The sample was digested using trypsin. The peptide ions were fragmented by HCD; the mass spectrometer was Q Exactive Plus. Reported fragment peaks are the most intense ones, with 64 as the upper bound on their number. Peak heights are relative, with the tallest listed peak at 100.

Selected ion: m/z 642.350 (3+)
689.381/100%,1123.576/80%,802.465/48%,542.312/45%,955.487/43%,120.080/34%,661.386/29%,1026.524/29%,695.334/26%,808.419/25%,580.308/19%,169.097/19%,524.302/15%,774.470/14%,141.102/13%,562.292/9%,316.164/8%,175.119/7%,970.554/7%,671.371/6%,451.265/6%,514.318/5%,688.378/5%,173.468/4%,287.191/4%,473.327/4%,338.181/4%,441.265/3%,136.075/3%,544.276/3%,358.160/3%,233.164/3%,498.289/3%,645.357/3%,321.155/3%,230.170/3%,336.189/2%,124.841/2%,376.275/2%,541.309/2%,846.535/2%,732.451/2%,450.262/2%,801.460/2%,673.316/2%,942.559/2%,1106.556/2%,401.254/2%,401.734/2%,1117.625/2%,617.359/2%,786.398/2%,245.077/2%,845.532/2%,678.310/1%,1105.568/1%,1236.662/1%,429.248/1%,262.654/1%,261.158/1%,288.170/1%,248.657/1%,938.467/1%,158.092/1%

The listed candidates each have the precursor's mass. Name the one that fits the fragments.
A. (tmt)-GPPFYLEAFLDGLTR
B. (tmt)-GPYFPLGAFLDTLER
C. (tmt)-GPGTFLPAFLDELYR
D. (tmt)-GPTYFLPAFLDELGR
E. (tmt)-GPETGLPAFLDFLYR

C - (tmt)-GPGTFLPAFLDELYR. The matched b and y ions number 2 for A, 2 for B, 18 for C, 2 for D and 4 for E.

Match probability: 99%
Explained peaks: 120.080: imm(F) | 136.075: imm(Y) | 141.102: PA-CO internal | 158.092: y1-NH3 | 169.097: PA internal | 175.119: y1 | 230.170: whole tag | 233.164: FL-CO internal | 245.077: DE internal | 261.158: FL internal | 287.191: b1 | 316.164: PAF internal | 321.155: y2-NH3 | 338.181: y2 | 358.160: LDE internal | 429.248: FLPA internal | 441.265: b3 | 451.265: y3 | 514.318: a4 | 524.302: b4-H2O | 542.312: b4 | 544.276: PAFLD internal | 562.292: y9++ | 580.308: y4 | 661.386: a5 | 671.371: b5-H2O | 673.316: PAFLDE internal | 678.310: y5-NH3 | 689.381: b5 | 695.334: y5 | 774.470: a6 | 802.465: b6 | 808.419: y6 | 938.467: y7-NH3 | 942.559: a8 | 955.487: y7 | 970.554: b8 | 1026.524: y8 | 1105.568: y9-H2O | 1106.556: y9-NH3 | 1117.625: b9 | 1123.576: y9 | 1236.662: y10